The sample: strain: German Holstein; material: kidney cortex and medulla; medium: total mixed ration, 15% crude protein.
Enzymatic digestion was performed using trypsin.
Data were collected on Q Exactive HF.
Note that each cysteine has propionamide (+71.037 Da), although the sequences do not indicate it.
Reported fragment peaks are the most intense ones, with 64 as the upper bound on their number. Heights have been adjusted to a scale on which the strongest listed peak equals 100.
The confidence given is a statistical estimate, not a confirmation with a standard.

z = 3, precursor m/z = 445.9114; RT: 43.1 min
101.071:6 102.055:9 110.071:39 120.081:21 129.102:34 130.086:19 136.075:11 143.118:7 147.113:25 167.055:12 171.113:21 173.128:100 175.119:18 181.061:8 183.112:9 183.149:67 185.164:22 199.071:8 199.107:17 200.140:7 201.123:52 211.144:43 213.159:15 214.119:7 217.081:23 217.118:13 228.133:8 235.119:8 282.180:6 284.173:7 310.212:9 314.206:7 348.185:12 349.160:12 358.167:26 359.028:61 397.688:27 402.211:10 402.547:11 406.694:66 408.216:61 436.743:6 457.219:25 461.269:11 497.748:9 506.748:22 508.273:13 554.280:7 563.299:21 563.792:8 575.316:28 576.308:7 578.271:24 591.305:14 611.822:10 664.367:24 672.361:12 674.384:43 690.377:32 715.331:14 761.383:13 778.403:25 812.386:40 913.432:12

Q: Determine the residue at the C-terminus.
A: R (arginine).

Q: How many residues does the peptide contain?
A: 11 residues in total.

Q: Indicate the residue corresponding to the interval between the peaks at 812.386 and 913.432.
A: Subtraction gives 101.046, which matches the residue mass of threonine (T) (101.048).

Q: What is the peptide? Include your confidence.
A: LPLVTPHTQCR, very high, 99%

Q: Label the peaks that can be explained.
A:
* 175.119 = y1
* 349.160 = y2
* 578.271 = y4
* 715.331 = y5
* 358.167 = y5(2+)
* 812.386 = y6
* 406.694 = y6(2+)
* 913.432 = y7
* 457.219 = y7(2+)
* 506.748 = y8(2+)
* 563.299 = y9(2+)
* 611.822 = y10(2+)
* 408.216 = y10(3+)
* 211.144 = b2
* 397.688 = y6-H2O(2+)
* 497.748 = y8-H2O(2+)
* 554.280 = y9-H2O(2+)
* 183.149 = a2
* 310.212 = int(PLV)
* 314.206 = int(LVT)
* 101.071 = immonium Q
* 110.071 = immonium H